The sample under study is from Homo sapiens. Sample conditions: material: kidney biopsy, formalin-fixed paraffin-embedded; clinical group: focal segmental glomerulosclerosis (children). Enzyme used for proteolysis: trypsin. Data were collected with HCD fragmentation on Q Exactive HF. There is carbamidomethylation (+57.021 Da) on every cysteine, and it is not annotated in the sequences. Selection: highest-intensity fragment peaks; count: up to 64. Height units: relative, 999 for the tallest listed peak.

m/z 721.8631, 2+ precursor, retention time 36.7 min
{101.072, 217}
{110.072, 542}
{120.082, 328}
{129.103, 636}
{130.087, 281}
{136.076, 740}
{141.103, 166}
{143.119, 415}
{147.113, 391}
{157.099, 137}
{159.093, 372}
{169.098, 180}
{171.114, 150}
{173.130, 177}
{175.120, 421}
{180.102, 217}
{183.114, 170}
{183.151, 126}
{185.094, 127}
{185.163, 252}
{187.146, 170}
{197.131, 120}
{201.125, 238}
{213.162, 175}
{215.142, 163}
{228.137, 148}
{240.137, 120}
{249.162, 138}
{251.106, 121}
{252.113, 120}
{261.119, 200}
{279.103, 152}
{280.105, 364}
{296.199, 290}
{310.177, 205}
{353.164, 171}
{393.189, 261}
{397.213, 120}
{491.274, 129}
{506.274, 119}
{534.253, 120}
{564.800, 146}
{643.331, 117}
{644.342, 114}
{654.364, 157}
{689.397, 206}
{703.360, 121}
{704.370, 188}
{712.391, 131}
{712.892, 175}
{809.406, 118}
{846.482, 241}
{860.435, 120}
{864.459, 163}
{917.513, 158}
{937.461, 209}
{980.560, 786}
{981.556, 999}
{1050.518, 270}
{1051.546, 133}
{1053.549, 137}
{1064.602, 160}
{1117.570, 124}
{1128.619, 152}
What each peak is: 136.08: imm. Y, 129.10: y1-18, 110.07: imm. H, 147.11: y1, 280.11: b2, 120.08: imm. F, 130.09: y1-17, 393.19: b3, 310.18: y2, 252.11: a2, 506.27: b4, 643.33: b5
Best match: [+27.9949]-NHLLHVFDEYK (toss-up, 60%) / another sequence or form (toss-up, 40%)
Measured neutral mass: 1441.712 Da